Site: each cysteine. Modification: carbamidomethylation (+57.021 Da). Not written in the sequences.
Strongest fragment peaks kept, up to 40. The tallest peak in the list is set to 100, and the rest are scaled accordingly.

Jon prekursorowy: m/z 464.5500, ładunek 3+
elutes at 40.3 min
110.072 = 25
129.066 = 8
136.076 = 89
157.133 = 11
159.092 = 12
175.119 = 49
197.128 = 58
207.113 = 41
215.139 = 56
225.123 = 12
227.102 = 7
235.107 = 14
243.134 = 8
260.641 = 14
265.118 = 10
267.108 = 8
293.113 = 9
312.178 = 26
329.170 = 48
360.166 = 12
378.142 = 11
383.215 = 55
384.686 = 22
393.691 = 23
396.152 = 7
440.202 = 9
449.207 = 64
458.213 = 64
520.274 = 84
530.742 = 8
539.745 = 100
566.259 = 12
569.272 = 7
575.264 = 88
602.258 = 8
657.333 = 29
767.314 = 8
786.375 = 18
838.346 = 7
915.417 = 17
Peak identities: 175.119 (y1) | 312.178 (y2) | 383.215 (y3) | 520.274 (y4) | 260.641 (y4++) | 657.333 (y5) | 329.170 (y5++) | 786.375 (y6) | 393.691 (y6++) | 915.417 (y7) | 458.213 (y7++) | 539.745 (y8++) | 360.166 (y8+++) | 575.264 (y9++) | 243.134 (b2) | 384.686 (y6-H2O++) | 449.207 (y7-H2O++) | 530.742 (y8-H2O++) | 566.259 (y9-H2O++) | 225.123 (b2-H2O) | 215.139 (a2) | 207.113 (internal-AY-CO) | 235.107 (internal-AY) | 265.118 (internal-YE-CO) | 267.108 (internal-EH) | 293.113 (internal-YE) | 378.142 (internal-EEH-H2O) | 396.152 (internal-EEH) | 110.072 (Imm-H) | 136.076 (Imm-Y)
Peptide candidates:
1. ELAYEEHHAHR | 0.90
PTMs: none
Chemical formula: C60H86N20O19
Theoretical neutral mass: 1390.6378 Da
Precursor error: -6.9 ppm
Share of listed intensity explained: 88%
Cleavages seen: 9 of 10
From protein: Xaa-Arg dipeptidase (PM20D2, Q8IYS1)
Protein positions: 50-60
Protein's organism: Homo sapiens
Precursor neutral mass: 1390.628 Da

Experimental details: The biological source of the sample is Homo sapiens. For these spectra the fragmentation method was HCD.